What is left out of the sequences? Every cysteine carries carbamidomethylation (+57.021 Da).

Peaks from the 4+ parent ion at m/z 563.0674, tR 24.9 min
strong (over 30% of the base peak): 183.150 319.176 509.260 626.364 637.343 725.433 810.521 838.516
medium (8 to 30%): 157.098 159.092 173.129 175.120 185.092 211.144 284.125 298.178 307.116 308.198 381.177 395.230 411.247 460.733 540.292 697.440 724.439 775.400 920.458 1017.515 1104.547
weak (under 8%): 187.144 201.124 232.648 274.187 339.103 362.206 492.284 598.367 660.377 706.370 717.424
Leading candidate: LNRIEVLPPISPPADPEHVR (99%)
Mods: none | Precursor mass error: +3.4 ppm | Share of listed intensity explained: 88% | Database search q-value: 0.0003 | Protein match: GTP cyclohydrolase 1 (folE, A0A0K2GHX1) | Location: 12-31 | Protein's organism: Nitrospira moscoviensis | Neutral mass: 2248.240 Da | Stretches of unproven order: L1-E5, P8-I10, P13-D15
Assigned peaks:
157.098 internal-SP-CO
173.129 internal-IS-CO
175.120 y1
183.150 internal-LP-CO
185.092 internal-SP
201.124 internal-IS
211.144 internal-LP
274.187 y2
284.125 internal-PAD
298.178 internal-PIS
308.198 internal-LPP
319.176 y5^2
381.177 internal-PPAD
395.230 internal-PPIS
411.247 y3
460.733 y8^2
492.284 internal-PPISP
509.260 y9^2
540.292 y4
598.367 a5
626.364 b5
637.343 y5
697.440 a6
706.370 y13^2
725.433 b6
810.521 a7
838.516 b7
920.458 y8
1017.515 y9
1104.547 y10

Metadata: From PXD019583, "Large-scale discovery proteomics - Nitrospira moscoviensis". The biological source of the sample is Nitrospira moscoviensis. Digestion was done with trypsin. Instrument | Q Exactive.